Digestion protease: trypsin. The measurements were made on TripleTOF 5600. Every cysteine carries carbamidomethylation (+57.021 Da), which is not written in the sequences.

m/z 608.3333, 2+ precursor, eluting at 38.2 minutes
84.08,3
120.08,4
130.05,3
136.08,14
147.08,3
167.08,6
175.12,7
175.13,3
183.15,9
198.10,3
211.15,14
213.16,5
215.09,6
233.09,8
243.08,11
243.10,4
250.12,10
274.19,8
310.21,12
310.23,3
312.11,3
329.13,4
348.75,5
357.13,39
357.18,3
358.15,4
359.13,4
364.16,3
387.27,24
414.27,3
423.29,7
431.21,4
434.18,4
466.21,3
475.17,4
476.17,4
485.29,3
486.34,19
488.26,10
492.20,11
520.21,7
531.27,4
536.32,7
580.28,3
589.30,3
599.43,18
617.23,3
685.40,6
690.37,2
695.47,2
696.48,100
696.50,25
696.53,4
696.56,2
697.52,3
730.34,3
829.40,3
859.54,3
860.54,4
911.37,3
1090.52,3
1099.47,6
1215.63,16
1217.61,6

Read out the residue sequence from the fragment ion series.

The precursor is at m/z 608.3333, its charge is 2+, and its neutral mass is 1214.652 Da.

Take water plus a proton (19.018) as the start and read the y series from the C-terminus:
y1 175.12: +156.10 = R
y2 274.19: +99.07 = V
y3 387.27: +113.08 = L/I
y4 486.34: +99.07 = V
y5 599.43: +113.09 = L/I
y6 696.48: +97.05 = P
y7 859.54: +163.06 = Y
From the final y ion to the full peptide (MH+): 356.12 = an open gap

b series read N-terminus first; origin at a proton (1.007):
b? 243.08: +242.07 = an open gap
b? 357.13: +114.05 = N
b? 617.23: +260.10 = a gap that could be E + M, or L/I + M(+15.99), or P + Y
b? 829.40: +212.17 = a gap that could be L/I + V
Remaining mass between the last b ion and MH+ - H2O: 368.25 = an open gap

Together the steps give [242.07]NYPLVLVR, with each open stretch written as its mass. Mass does not tell L from I, so L stands for either.

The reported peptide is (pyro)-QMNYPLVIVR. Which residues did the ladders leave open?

The gap of 242.07 is (pyro)-QM, calculated 242.073.
Whole peptide: calculated 1214.648 Da, measured 1214.652.

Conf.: 0.99
Ions assigned: 175.12 y1 | 274.19 y2 | 387.27 y3 | 486.34 y4 | 599.43 y5 | 696.48 y6 | 348.75 y6^2 | 859.54 y7 | 243.08 b2 | 357.13 b3 | 617.23 b5 | 730.34 b6 | 829.40 b7 | 215.09 a2 | 329.13 a3 | 183.15 PL-28 internal | 211.15 PL internal | 213.16 LV internal | 310.21 PLV internal | 136.08 imm. Y